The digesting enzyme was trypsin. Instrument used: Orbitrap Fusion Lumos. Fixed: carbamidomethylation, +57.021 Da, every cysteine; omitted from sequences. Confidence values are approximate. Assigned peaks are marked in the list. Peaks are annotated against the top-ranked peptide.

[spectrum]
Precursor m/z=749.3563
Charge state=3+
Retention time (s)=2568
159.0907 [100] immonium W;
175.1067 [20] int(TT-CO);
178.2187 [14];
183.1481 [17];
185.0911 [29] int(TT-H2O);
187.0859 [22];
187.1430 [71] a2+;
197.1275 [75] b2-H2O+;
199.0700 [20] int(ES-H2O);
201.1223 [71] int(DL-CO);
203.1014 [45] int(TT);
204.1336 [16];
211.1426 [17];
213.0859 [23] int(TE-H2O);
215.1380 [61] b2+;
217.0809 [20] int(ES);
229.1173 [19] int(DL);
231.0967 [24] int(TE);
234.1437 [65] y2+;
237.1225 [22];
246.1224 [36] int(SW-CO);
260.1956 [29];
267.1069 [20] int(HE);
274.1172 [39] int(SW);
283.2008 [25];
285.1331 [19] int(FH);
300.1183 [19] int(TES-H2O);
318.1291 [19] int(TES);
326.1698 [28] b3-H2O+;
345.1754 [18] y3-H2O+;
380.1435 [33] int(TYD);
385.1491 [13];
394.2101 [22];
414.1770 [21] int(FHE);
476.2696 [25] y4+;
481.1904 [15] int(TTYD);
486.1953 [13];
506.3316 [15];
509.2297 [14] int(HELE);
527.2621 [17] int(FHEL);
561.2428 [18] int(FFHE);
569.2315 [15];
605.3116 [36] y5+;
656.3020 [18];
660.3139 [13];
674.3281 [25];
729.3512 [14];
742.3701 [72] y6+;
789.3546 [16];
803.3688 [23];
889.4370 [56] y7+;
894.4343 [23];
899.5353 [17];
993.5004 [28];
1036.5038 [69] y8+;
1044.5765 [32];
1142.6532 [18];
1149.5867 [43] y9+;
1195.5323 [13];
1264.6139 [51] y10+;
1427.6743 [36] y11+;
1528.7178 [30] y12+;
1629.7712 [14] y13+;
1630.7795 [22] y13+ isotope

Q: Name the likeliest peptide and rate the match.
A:
* LTESWTTYDLFFHELESK (prob. 99%)